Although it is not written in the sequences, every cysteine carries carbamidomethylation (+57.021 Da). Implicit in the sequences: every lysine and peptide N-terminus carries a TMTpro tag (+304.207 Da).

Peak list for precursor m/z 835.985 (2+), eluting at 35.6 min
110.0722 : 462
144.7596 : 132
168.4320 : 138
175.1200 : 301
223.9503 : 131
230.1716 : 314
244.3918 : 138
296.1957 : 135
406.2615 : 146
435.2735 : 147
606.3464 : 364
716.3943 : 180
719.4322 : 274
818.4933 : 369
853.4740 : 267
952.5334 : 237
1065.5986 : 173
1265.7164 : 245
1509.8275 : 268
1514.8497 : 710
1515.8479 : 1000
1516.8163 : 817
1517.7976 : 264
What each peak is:
mz,ion
175.1200,y(1) +R
716.3943,y(7)
853.4740,y(8) +H
952.5334,y(9) +V
1065.5986,y(10) +I
1265.7164,y(12) +AE
406.2615,b(1) +T
606.3464,b(3) +AE
719.4322,b(4) +I
818.4933,b(5) +V
110.0722,H immonium
Top candidate: TAEIVHAATANLR, probability 99%
Chemical formula: C66[13C]7H124N20[15N]2O22 | Calculated mass: 1669.9436 Da | Bond coverage: 6 of 12 | Protein: Dual E2 ubiquitin-conjugating enzyme/E3 ubiquitin-protein ligase BIRC6 (Birc6, O88738) | Organism: Mus musculus | Order not shown by the fragments: A2-E3, A7-L12

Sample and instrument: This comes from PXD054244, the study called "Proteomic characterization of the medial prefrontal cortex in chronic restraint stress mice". The biological source of the sample is Mus musculus. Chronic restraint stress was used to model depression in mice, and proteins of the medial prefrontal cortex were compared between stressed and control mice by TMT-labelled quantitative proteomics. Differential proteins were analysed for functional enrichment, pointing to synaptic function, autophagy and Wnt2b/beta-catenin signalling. Conditions of this sample: material: medial prefrontal cortex. Proteolysis: trypsin. Measured on Orbitrap Fusion Lumos.